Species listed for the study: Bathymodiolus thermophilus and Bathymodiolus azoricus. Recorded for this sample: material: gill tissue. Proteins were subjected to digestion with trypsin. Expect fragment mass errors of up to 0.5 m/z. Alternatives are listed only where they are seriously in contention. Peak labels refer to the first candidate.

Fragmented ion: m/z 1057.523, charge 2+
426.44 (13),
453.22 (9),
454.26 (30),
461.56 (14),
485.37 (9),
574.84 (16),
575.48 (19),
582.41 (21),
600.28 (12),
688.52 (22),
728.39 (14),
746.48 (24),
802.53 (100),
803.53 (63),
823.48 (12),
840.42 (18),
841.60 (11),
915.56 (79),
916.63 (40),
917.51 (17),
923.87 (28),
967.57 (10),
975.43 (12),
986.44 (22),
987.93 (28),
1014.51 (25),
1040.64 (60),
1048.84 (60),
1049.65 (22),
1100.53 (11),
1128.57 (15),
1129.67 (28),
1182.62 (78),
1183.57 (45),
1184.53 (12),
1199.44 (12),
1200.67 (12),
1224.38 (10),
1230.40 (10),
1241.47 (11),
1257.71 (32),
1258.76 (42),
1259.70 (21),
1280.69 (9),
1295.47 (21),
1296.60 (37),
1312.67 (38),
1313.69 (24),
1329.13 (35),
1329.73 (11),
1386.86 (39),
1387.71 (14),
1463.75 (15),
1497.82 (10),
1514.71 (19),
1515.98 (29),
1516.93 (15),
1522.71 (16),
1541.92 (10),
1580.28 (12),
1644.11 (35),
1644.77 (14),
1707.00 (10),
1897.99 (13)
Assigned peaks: y5 at 575.48, y6 at 688.52, y8 at 802.53, y9 at 915.56, y10 at 1014.51, y11 at 1128.57, y12 at 1257.71, y13 at 1386.86, y14 at 1514.71, y15 at 1644.11, b5 at 600.28, b6 at 728.39, b8 at 986.44, b9 at 1100.53, b10 at 1199.44, b11 at 1312.67, y14-17 at 1497.82, b4-18 at 453.22, b4-17 at 454.26, b5-18 at 582.41, b7-17 at 840.42, b14-17 at 1522.71, precursor-18(2+) at 1048.84, y8 M+1 at 803.53, b7-17 M+1 at 841.60, y9 M+1 at 916.63, b11 M+1 at 1313.69, y13 M+1 at 1387.71
Shortlist:
#1 QDNIEQEENVLGGLNSNLK	firm
PTMs: none
Chemical formula: C87H144N26O35
Monoisotopic mass: 2113.0287 Da
Intensity explained: 51%